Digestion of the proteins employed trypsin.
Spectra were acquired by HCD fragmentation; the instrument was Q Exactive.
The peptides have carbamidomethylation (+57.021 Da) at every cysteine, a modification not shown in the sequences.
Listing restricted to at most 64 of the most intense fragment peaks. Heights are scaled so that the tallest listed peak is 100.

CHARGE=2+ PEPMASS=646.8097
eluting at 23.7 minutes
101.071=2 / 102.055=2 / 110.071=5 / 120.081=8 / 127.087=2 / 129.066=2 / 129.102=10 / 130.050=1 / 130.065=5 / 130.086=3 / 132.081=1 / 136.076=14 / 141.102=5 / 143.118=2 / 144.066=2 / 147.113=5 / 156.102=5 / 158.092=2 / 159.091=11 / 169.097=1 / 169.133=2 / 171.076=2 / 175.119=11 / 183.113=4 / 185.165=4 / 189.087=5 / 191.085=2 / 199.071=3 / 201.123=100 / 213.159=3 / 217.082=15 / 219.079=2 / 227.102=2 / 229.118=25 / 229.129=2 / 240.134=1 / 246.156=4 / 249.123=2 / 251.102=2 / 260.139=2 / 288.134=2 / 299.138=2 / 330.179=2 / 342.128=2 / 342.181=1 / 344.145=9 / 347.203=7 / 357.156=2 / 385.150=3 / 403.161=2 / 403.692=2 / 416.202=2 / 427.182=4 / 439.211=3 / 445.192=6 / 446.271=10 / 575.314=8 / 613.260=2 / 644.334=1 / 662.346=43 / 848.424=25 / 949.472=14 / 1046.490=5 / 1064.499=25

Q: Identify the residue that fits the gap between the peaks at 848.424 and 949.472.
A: Gap: 101.048 | Match: threonine (T) | Residue mass: 101.048

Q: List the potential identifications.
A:
  DIDTWSEVTAR [near certain]

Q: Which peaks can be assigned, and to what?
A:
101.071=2 n/a / 102.055=2 imm E / 110.071=5 n/a / 120.081=8 n/a / 127.087=2 n/a / 129.066=2 n/a / 129.102=10 n/a / 130.050=1 n/a / 130.065=5 n/a / 130.086=3 n/a / 132.081=1 n/a / 136.076=14 n/a / 141.102=5 n/a / 143.118=2 n/a / 144.066=2 n/a / 147.113=5 n/a / 156.102=5 n/a / 158.092=2 y1-NH3 / 159.091=11 imm W / 169.097=1 n/a / 169.133=2 n/a / 171.076=2 n/a / 175.119=11 y1 / 183.113=4 n/a / 185.165=4 n/a / 189.087=5 int DT-CO / 191.085=2 n/a / 199.071=3 int DT-H2O / 201.123=100 a2 / 213.159=3 n/a / 217.082=15 int DT / 219.079=2 n/a / 227.102=2 n/a / 229.118=25 b2 / 229.129=2 y2-NH3 / 240.134=1 n/a / 246.156=4 y2 / 249.123=2 n/a / 251.102=2 n/a / 260.139=2 int TW-CO / 288.134=2 int TW / 299.138=2 n/a / 330.179=2 y3-NH3 / 342.128=2 n/a / 342.181=1 n/a / 344.145=9 b3 / 347.203=7 y3 / 357.156=2 n/a / 385.150=3 int DTW-H2O / 403.161=2 int DTW / 403.692=2 n/a / 416.202=2 y7-NH3 2+ / 427.182=4 b4-H2O / 439.211=3 n/a / 445.192=6 b4 / 446.271=10 y4 / 575.314=8 y5 / 613.260=2 b5-H2O / 644.334=1 y6-H2O / 662.346=43 y6 / 848.424=25 y7 / 949.472=14 y8 / 1046.490=5 y9-H2O / 1064.499=25 y9